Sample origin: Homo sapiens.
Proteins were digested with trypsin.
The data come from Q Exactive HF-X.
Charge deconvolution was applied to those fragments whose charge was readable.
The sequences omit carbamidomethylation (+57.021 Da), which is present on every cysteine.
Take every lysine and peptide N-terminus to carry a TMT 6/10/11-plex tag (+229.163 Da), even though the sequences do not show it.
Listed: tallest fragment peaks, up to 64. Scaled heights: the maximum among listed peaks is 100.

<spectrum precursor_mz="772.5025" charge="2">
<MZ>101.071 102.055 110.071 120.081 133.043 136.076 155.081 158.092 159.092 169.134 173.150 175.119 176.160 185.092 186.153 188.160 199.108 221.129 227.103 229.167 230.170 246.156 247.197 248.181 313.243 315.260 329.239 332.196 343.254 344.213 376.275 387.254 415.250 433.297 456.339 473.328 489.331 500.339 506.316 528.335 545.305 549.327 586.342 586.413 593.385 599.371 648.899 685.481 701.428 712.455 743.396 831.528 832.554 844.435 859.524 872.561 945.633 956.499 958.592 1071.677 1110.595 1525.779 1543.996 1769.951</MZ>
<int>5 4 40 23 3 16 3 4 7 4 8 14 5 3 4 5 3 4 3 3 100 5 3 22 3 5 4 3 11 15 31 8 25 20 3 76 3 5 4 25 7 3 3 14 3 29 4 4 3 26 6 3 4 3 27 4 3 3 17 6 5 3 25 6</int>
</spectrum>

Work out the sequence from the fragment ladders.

Since the precursor at m/z 772.5025 has charge 2+, its neutral mass is 1542.990 Da.

y fragments, read from the C-terminus, starting with one water and one proton (19.018):
y1 376.275: +357.257 = K(+229.16)
y2 473.328: +97.053 = P
y3 586.413: +113.085 = L/I
y4 685.481: +99.068 = V
y5 832.554: +147.073 = F
y6 945.633: +113.079 = L/I
Step from the final y ion to the whole peptide (MH+): 598.36 = residues left unassigned

b series read N-terminus first; origin at a proton (1.007):
b1 344.213: +343.206 = N with the terminal +229.16
b2 415.250: +71.037 = A
b3 528.335: +113.085 = L/I
b4 599.371: +71.036 = A
b5 712.455: +113.084 = L/I
b6 859.524: +147.069 = F
b7 958.592: +99.068 = V
b8 1071.677: +113.085 = L/I
End of the b ladder to MH+ - H2O: 454.31 = a gap consistent with K(+229.16) + P

The peptide in the match is NALALFVLPK, at 1542.990 Da by calculation. Note that the steps do not separate L from I.

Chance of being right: 99%
Labelled peaks: y1 +K (376.275) | y2 +P (473.328) | y3 +L (586.413) | y4 +V (685.481) | y5 +F (832.554) | y6 +L (945.633) | b1 +N (344.213) | b2 +A (415.250) | b3 +L (528.335) | b4 +A (599.371) | b5 +L (712.455) | b6 +F (859.524) | b7 +V (958.592) | b8 +L (1071.677) | a2 (387.254) | a3 (500.339) | a6 (831.528) | prec (1543.996) | int. ALF (332.196) | imm(F) (120.081) | cleaved tag (230.170)